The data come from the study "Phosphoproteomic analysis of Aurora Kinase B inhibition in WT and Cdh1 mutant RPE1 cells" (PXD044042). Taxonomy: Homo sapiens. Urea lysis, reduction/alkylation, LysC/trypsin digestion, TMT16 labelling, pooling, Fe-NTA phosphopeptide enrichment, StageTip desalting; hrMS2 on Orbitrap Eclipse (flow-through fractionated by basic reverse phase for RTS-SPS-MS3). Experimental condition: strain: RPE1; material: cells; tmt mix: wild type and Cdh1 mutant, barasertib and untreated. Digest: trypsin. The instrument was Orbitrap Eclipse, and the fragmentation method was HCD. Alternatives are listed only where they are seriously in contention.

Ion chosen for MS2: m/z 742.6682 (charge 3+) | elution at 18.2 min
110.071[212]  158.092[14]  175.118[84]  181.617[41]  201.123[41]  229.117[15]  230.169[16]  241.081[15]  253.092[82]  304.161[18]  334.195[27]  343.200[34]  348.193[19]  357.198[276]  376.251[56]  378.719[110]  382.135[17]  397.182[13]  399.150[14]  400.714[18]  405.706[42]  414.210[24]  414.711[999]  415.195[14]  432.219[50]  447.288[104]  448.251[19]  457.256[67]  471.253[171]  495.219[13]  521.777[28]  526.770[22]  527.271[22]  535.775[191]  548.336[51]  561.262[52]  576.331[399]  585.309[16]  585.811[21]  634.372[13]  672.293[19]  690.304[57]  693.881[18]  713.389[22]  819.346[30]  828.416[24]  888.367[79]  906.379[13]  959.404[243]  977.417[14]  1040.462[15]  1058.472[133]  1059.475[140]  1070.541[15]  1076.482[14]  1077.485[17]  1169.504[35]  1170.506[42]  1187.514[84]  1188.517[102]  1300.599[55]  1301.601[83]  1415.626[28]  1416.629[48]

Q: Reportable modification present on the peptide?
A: Yes, a TMTpro tag on the N-terminus and phosphorylation on S10.

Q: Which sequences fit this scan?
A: [+304.2071]-AAEHDLEVAS[+79.9663]EEEQER
Estimated confidence: near certain, 99%

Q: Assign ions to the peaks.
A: b5 2+ (414.711), b3 (576.331), b4 2+ (357.198), y8-H3PO4 (959.404), immonium H (110.071), b7 2+ (535.775), b6 2+ (471.253), y9-H3PO4 iso1 (1059.475), y9-H3PO4 (1058.472), b2 (447.288), y10-H3PO4 iso1 (1188.517), y10-H3PO4 (1187.514), y1 (175.118), y11-H3PO4 iso1 (1301.601), HD internal (253.092), y7-H3PO4 (888.367), y5 (690.304), b1 (376.251), y11-H3PO4 (1300.599), y4 (561.262), a3 (548.336), y3 (432.219), b5-H2O 2+ (405.706), DL-CO internal (201.123), y6 (819.346), y12-H3PO4 (1415.626), y3-H2O (414.210), b5 (828.416), b7-H2O 2+ (526.770), b7-H2O 2+ iso1 (527.271), b4 (713.389), b8 2+ iso1 (585.811), y5-H2O (672.293), b4-H2O 2+ (348.193), y2 (304.161), EHD internal (382.135), b8 2+ (585.309), b7 (1070.541), DL internal (229.117), y3-NH3 (415.195), y1-NH3 (158.092), EHDL internal (495.219)